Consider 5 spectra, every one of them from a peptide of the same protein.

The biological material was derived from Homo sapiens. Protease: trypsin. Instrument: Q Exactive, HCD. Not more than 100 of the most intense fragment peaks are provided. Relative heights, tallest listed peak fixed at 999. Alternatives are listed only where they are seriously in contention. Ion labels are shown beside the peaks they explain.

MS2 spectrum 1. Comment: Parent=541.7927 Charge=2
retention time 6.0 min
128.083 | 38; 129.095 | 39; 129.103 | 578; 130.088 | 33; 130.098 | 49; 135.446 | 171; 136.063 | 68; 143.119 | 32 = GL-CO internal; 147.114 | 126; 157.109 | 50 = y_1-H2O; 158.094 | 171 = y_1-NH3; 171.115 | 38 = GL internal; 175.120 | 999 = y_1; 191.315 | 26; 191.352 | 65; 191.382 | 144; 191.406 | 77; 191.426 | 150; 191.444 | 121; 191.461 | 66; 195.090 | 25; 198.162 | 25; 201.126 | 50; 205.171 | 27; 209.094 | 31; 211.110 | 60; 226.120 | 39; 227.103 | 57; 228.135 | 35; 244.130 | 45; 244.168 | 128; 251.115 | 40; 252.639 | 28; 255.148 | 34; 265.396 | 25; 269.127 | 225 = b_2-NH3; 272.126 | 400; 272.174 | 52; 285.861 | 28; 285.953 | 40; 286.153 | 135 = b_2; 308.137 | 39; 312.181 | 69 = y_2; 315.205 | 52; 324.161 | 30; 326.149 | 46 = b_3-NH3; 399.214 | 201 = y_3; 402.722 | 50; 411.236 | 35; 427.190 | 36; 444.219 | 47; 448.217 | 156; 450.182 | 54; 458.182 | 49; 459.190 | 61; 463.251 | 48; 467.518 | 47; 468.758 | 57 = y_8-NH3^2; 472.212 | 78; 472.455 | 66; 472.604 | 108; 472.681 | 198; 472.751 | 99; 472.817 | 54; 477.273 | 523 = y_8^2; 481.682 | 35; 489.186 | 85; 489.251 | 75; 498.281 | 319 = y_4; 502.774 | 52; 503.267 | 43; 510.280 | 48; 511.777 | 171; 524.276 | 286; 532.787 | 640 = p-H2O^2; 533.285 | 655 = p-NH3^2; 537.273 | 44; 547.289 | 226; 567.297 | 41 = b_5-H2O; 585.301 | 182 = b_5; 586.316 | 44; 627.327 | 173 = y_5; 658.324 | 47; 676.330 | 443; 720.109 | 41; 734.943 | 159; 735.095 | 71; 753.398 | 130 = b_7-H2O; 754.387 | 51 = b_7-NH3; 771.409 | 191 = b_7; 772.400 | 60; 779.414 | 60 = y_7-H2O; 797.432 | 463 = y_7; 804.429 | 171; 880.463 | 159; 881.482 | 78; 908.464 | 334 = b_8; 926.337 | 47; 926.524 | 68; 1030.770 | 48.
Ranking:
1. ERGLEVSHR, 0.99

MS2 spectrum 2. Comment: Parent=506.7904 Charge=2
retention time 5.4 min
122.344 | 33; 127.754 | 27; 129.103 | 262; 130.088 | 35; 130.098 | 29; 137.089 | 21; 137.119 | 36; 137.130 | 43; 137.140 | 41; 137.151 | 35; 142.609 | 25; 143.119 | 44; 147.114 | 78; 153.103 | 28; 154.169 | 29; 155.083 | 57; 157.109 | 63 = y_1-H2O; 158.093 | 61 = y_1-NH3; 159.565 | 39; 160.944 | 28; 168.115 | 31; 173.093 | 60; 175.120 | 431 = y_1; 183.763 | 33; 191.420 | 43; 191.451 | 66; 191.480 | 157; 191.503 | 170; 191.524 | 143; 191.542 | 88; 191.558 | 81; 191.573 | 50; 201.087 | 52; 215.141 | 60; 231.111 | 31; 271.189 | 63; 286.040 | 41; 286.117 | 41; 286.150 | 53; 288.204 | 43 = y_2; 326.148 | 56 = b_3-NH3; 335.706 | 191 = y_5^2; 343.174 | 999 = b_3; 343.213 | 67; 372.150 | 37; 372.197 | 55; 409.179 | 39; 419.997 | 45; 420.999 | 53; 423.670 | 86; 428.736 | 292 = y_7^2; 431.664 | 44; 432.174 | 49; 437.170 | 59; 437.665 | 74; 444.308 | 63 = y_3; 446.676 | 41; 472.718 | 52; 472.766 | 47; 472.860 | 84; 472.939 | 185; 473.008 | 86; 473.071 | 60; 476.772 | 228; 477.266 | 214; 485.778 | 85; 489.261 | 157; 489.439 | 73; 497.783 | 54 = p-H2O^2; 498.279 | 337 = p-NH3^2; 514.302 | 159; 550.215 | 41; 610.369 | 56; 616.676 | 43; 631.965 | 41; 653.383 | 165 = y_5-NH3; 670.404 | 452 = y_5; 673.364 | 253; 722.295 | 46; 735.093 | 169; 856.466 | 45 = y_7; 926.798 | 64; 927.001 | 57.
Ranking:
1. RADPERLR, 0.98

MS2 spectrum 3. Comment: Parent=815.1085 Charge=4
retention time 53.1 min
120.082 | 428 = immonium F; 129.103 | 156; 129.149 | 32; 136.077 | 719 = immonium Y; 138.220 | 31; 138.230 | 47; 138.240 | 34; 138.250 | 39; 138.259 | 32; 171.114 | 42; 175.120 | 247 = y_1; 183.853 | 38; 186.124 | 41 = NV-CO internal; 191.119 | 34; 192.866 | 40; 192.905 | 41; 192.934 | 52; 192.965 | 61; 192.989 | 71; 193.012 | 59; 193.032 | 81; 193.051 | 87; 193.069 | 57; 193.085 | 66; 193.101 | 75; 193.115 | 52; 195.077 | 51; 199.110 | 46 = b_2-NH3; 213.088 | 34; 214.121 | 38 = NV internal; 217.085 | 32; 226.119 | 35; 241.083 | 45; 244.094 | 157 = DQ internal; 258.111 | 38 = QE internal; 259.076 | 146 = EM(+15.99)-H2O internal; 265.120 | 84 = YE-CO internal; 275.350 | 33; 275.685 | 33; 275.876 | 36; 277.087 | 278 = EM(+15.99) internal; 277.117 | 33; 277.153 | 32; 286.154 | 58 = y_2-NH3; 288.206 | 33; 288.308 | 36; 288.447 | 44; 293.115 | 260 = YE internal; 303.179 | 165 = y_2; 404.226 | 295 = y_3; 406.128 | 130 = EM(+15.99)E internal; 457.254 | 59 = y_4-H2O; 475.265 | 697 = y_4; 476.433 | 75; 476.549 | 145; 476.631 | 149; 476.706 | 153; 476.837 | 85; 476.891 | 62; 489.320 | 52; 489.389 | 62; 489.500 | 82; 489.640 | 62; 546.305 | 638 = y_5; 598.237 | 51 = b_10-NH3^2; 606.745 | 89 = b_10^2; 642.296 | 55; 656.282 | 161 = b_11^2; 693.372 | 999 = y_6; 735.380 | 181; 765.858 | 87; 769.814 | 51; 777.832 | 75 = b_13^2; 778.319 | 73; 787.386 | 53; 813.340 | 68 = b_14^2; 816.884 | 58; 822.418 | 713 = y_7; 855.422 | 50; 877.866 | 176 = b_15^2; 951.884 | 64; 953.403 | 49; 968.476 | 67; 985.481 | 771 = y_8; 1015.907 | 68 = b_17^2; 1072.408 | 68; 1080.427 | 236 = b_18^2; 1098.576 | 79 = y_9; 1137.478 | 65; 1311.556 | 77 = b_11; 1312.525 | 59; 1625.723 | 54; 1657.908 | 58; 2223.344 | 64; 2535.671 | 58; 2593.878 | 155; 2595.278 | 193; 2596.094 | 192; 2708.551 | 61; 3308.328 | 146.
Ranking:
1. SKDHEEDQENVNEAEM(+15.99)EEIYEFAATQR, 0.98

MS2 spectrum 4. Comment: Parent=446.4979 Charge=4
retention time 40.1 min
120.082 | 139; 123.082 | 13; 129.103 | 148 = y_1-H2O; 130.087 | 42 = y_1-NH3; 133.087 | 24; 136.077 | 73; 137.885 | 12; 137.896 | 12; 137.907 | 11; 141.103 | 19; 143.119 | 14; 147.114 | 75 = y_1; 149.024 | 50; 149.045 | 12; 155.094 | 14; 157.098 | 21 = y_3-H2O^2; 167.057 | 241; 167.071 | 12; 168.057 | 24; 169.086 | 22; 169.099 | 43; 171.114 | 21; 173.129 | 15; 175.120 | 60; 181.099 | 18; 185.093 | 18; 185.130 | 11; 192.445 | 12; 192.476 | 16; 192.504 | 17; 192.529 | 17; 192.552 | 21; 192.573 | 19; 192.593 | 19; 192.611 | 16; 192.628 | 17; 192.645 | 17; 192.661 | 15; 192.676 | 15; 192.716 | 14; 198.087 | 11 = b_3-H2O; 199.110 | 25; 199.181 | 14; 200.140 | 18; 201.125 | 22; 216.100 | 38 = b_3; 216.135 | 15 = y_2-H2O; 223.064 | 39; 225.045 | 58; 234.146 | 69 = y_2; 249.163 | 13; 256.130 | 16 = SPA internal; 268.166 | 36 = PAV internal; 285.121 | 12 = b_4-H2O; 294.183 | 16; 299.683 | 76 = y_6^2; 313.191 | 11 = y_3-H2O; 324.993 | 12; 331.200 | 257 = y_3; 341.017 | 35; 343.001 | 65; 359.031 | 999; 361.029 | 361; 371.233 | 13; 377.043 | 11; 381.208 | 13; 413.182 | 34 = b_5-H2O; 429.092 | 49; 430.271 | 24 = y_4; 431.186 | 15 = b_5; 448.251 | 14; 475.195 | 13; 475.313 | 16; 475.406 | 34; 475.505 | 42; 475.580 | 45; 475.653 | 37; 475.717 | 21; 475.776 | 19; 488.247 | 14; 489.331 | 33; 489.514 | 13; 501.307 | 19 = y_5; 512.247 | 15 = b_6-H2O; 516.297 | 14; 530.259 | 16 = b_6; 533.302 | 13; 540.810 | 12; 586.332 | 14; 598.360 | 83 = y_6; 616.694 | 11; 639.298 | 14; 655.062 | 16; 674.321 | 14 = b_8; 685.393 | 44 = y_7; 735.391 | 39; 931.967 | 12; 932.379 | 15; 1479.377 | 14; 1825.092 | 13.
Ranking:
1. GGTSQVGSPTLLSPAVPSK, 0.99

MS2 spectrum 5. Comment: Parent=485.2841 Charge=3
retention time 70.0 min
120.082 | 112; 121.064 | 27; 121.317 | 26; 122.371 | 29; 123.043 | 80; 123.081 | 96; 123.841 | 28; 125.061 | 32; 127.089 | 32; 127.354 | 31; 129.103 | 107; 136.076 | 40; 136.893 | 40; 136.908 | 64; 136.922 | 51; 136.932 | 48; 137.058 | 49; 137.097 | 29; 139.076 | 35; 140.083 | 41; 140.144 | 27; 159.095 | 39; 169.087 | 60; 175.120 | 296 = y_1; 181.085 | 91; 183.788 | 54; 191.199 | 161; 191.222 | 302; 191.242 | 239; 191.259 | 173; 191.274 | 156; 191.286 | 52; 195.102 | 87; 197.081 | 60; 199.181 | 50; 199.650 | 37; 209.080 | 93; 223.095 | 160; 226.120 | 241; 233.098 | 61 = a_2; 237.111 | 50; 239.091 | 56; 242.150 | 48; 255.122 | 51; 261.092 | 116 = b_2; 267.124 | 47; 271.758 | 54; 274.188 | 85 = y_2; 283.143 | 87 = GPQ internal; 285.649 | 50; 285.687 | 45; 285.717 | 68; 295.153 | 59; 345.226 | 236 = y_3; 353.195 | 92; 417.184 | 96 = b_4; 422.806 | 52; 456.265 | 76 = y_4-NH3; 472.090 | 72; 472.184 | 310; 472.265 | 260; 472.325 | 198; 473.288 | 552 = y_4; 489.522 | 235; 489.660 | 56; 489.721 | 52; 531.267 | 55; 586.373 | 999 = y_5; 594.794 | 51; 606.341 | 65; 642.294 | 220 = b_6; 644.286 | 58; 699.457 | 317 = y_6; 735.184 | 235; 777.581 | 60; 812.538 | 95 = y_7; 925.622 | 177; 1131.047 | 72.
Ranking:
1. MEVGPQLLLQAVR, 0.99

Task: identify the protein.
Structure-specific endonuclease subunit SLX4 (SLX4, Q8IY92).